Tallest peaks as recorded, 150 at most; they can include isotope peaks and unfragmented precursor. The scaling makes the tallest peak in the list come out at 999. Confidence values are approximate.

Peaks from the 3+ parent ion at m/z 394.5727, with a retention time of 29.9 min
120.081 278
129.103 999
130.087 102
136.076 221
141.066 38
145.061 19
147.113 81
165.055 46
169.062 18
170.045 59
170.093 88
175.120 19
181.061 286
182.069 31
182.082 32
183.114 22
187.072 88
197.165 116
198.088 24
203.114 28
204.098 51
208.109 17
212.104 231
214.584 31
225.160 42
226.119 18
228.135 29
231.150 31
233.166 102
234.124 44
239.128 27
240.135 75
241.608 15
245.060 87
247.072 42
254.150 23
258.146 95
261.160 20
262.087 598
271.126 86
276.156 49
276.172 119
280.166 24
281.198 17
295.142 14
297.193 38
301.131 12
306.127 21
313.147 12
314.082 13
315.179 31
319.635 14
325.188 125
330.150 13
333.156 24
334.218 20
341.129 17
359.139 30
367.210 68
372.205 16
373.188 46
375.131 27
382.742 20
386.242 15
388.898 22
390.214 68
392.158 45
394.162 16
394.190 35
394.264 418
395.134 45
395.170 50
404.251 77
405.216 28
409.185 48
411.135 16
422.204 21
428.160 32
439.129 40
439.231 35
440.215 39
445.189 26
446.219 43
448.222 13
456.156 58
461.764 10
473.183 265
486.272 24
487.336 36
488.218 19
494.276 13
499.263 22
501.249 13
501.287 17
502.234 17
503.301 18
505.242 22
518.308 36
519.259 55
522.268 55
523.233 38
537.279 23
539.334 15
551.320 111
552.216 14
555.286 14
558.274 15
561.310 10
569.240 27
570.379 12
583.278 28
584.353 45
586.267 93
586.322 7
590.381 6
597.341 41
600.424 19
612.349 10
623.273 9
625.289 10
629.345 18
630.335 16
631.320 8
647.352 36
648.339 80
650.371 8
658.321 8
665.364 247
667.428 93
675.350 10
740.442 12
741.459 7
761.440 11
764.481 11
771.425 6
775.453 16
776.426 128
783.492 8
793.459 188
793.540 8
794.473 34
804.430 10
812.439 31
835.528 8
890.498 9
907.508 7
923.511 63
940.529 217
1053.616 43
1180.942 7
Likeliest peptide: KIFKNFKEK
Match probability: 99%
Mods: none
Formula: C57H92N14O13
Error: -0.5 ppm
Matched intensity: 35%
Protein match: Coatomer subunit beta' (COPB2, P35606)
Position in protein: 413-421
Observed mass: 1180.696 Da
Stretches of unproven order: none
Explained peaks: 147.113 y1, 276.156 y2, 404.251 y3, 551.320 y4, 665.364 y5, 793.459 y6, 940.529 y7, 1053.616 y8, 518.308 b8^2, 129.103 y1-18, 130.087 y1-17, 258.146 y2-18, 386.242 y3-18, 647.352 y5-18, 648.339 y5-17, 775.453 y6-18, 776.426 y6-17, 461.764 y7-18^2, 225.160 b2-17, 761.440 b6-17, 388.898 p-17^3, 390.214 FKN internal, 405.216 FKE internal, 503.301 IFKN internal, 519.259 NFKE internal, 120.081 imm. F

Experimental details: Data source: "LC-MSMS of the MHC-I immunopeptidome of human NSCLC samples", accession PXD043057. Biological source: Homo sapiens. The sample: material: lung tumor tissue; clinical group: non-small cell lung carcinoma; extract: MHC class I immunoprecipitation (W6/32), eluted peptides. Enzyme: none (no digestion step). Which instrument? orbitrap.